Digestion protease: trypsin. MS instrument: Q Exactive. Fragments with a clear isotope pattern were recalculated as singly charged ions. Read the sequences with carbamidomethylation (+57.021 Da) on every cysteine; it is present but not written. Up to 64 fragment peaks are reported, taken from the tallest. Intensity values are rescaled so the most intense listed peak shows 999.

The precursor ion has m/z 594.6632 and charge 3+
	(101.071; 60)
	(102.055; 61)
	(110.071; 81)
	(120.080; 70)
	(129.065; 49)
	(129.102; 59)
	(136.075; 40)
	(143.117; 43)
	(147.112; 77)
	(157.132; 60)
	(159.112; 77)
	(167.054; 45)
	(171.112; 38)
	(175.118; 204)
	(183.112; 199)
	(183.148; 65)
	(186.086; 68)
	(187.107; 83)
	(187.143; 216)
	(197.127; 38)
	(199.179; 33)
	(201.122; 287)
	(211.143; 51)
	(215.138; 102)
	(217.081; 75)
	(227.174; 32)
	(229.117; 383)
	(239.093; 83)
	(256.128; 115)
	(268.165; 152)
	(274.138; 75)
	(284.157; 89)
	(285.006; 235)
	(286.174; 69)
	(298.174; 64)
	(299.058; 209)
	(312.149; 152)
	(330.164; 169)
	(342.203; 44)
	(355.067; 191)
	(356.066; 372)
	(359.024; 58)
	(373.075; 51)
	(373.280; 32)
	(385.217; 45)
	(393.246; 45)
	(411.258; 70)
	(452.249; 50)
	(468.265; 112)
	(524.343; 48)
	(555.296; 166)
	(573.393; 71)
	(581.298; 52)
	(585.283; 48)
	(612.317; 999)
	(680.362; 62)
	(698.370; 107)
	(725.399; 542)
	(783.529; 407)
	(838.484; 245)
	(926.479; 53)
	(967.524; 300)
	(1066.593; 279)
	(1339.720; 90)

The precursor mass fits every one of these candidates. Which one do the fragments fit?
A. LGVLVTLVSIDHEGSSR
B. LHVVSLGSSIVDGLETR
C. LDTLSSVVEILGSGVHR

C - LDTLSSVVEILGSGVHR. b and y ions matched in the spectrum: 2 for A, 1 for B and 11 for C.

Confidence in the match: 99%
Fragment annotation: y6 612.317, y7 725.399, b2 229.117, y9 967.524, a2 201.122, y10 1066.593, y8 838.484, int(TL-CO) 187.143, y1 175.118, b3 330.164, y5 555.296, int(SVV-H2O) 268.165, int(SSV-H2O) 256.128, y4 468.265, b7-H2O 698.370, int(TL) 215.138, y13 1339.720, int(SV) 187.107, immonium H 110.071, int(SV-CO) 159.112, int(DT) 217.081, int(SSV) 274.138, int(SVV) 286.174, immonium E 102.055, b9-H2O 926.479, int(VEI) 342.203, int(LG-CO) 143.117, int(LG) 171.112, int(TL-H2O) 197.127, int(IL-CO) 199.179, int(IL) 227.174